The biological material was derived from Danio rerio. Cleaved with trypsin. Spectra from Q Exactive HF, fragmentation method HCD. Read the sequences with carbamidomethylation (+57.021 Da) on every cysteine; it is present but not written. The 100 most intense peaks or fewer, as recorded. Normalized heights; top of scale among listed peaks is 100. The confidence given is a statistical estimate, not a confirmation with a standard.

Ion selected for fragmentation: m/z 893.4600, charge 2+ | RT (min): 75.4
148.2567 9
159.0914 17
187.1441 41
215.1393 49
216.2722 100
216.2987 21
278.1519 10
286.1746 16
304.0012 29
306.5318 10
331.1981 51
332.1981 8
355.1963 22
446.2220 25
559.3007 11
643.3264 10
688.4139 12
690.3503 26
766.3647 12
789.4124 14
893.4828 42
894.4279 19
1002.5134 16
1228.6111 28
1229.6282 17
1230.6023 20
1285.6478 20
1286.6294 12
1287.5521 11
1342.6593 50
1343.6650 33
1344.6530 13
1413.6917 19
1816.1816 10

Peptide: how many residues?
The peptide has 18 residues.

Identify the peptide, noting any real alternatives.
TLASAGGPDNLVMLDPSK (0.99)

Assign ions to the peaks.
- y3+, 331.20
- y13+, 1342.66
- b2+, 215.14
- a2+, 187.14
- y13+ 13C, 1343.67
- y11+, 1228.61
- y6+, 690.35
- y4+, 446.22
- b4-H2O+, 355.20
- y12+, 1285.65
- y14+, 1413.69
- b3+, 286.17
- y7+, 789.41
- y5+, 559.30
- y12++, 643.33
- y3+ 13C, 332.20

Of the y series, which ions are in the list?
y3, y4, y5, y6, y7, y11, y12, y13 and y14.